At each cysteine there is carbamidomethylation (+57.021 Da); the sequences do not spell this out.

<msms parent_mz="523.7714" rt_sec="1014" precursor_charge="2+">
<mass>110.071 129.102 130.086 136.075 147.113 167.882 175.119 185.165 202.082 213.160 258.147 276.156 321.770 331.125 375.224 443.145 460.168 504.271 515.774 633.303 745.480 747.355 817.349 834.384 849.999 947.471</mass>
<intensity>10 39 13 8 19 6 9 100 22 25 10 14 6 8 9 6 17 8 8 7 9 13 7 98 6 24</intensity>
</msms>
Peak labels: 129.102 = y1-H2O | 130.086 = y1-NH3 | 147.113 = y1 | 185.165 = a2 | 202.082 = SN internal | 213.160 = b2 | 258.147 = y2-H2O | 276.156 = y2 | 331.125 = SNE internal | 375.224 = y3 | 460.168 = SNEE internal | 504.271 = y4 | 633.303 = y5 | 747.355 = y6 | 817.349 = y7-NH3 | 834.384 = y7 | 947.471 = y8
Proposed peptides:
  VLSNEEVEK [0.99]
Modifications: none
Formula: C44H75N11O18
Calculated monoisotopic mass: 1045.5292 Da
Mass error: -0.9 ppm
Explained intensity: 87%
Cleavages seen: 8 of 8
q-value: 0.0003

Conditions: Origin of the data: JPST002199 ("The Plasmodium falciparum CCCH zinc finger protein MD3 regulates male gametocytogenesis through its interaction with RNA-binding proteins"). Sample details: organism: Plasmodium falciparum. Proteolytic enzyme: trypsin. Method used for fragmentation: HCD.